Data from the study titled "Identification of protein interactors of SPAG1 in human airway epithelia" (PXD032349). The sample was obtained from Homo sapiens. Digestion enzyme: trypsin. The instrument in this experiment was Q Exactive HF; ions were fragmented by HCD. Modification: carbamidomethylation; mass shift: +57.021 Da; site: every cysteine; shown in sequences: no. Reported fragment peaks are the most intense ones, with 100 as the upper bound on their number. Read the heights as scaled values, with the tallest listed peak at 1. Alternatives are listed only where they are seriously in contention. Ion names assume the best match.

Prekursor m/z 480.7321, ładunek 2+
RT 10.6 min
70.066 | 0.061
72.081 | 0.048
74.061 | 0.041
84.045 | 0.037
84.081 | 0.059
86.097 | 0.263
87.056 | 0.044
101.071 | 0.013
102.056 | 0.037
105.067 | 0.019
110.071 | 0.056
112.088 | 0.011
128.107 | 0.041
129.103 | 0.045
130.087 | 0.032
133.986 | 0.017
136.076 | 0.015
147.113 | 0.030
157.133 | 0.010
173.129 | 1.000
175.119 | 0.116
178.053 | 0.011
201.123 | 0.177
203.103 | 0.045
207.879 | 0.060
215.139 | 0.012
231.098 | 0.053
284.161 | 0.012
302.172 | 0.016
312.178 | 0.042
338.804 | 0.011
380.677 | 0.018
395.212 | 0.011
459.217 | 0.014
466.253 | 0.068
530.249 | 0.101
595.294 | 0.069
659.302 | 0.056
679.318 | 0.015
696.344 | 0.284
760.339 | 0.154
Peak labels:
74.061 immonium T
84.045 immonium E-18
86.097 immonium L/I
102.056 immonium E
110.071 immonium H
112.088 immonium R-17
173.129 a2
175.119 y1
201.123 b2
203.103 internal-TE-28
215.139 internal-IT
231.098 internal-TE
284.161 b3-18
302.172 b3
312.178 y2
380.677 y6^2
395.212 y3-64
459.217 y3
466.253 y4-64
530.249 y4
595.294 y5-64
659.302 y5
696.344 y6-64
760.339 y6
Likeliest peptide: SITEAM(ox)HR 0.99
Modified residues: oxidation on M6 | Elemental formula: C38H65N13O14S | Calculated mass: 959.4495 Da | Mass error: +0.2 ppm | Matched intensity: 84% | Bonds covered: 6 of 7 | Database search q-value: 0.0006 | Protein match: Plectin (PLEC, Q15149) | Observed mass: 959.450 Da | Residues the ladder does not order: S1-I2